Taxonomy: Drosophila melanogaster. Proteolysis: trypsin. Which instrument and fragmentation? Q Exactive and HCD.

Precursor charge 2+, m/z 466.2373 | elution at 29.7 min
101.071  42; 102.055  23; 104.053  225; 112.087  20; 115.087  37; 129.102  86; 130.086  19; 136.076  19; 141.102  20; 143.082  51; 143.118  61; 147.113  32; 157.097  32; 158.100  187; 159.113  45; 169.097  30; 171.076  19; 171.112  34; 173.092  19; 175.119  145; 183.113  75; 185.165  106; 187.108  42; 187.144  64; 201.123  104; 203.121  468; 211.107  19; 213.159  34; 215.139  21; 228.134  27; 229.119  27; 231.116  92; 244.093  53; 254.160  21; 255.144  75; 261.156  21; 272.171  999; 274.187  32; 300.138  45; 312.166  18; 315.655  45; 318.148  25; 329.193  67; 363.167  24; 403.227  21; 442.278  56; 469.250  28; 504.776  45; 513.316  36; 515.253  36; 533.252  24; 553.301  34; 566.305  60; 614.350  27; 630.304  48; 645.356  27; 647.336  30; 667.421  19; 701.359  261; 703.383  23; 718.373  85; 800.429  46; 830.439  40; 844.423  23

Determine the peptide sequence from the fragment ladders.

Precursor m/z 466.2373 at 2+ works out to 930.460 Da neutral mass.

For the y series, read from the C-terminus and start from water plus a proton (19.018):
y1 175.119: +156.101 = R
y2 272.171: +97.052 = P
y4 515.253: +243.082 = a gap (could be D + Q, or E + N, or G + W, in either order)
y6 701.359: +186.106 = a gap (could be S + V, in either order)
y7 800.429: +99.070 = V
From: last y ion; to: whole peptide (MH+); difference: 131.04 = M

Take a proton (1.007) as the start and read the b series from the N-terminus:
b2 231.116: +230.109 = a gap (could be E + T, or M + V, in either order)
b3 318.148: +87.032 = S

b 318.148 plus y 515.253 differs from the neutral mass plus two protons by 99.07 = V

Together the steps give MVSV[gap 243.082]PR, with each open stretch written as its mass.

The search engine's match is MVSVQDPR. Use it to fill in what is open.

243.082: QD, 243.086 by calculation
Whole peptide: calculated 930.459 Da, measured 930.460.

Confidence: secure
Identified fragments:
Imm-Q 101.07
Imm-M 104.05
Imm-R-NH3 112.09
int. VS-CO 159.11
int. VS-H2O 169.10
y_1 175.12
int. VS 187.11
a_2 203.12
int. VQ 228.13
b_2 231.12
int. QD 244.09
y_2-H2O 254.16
y_2-NH3 255.14
y_2 272.17
b_3-H2O 300.14
b_3 318.15
y_4 515.25
y_6 701.36
y_7 800.43